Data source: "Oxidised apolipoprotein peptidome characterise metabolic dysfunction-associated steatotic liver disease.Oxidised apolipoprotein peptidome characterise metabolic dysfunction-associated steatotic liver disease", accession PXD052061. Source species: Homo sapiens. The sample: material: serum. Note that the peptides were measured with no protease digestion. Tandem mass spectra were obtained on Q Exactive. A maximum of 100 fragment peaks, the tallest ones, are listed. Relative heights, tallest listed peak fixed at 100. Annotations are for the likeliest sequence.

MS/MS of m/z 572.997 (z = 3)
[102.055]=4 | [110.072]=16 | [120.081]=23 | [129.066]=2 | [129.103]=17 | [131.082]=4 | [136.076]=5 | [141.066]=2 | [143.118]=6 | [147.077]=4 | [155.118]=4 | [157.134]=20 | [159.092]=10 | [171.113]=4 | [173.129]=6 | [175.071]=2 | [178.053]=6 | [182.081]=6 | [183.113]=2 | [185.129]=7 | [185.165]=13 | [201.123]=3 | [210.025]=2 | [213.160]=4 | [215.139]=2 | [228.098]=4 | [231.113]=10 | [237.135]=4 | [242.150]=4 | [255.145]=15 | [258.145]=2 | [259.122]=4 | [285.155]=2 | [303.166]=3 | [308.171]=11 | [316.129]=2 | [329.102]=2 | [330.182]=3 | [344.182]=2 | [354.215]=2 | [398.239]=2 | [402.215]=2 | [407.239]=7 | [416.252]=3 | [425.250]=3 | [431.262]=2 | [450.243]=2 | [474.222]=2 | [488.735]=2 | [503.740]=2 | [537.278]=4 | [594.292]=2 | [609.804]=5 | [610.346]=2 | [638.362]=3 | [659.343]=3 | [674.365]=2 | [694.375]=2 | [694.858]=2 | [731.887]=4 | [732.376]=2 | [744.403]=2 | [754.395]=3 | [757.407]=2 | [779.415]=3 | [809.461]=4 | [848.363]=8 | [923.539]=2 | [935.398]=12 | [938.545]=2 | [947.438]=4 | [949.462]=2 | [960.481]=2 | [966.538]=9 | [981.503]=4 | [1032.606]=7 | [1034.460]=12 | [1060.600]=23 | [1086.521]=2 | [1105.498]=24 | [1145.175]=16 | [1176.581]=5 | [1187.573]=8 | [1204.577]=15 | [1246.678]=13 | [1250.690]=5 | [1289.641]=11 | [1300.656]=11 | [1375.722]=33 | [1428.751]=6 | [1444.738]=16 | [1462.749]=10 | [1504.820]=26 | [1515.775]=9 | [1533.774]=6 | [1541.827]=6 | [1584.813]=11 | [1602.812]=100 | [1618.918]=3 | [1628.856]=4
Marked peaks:
255.15,y2
354.22,y3
425.25,y4
638.36,y6
610.35,y12++
1504.82,y15
809.46,y16++
213.16,b2
966.54,b10
237.14,y2-H2O
407.24,y4-H2O
744.40,y15-NH3++
185.17,a2
938.55,a10
110.07,H immonium
Rank 1: VLDAVRGSPAINVAVHV - probable
Monoisotopic mass: 1715.9683 Da
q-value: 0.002
Protein match: Transthyretin (TTR, P02766)
Species: Homo sapiens
Observed mass: 1715.969 Da
Order not shown by the fragments: D3-V5, R6-A10, N12-V13, H16-V17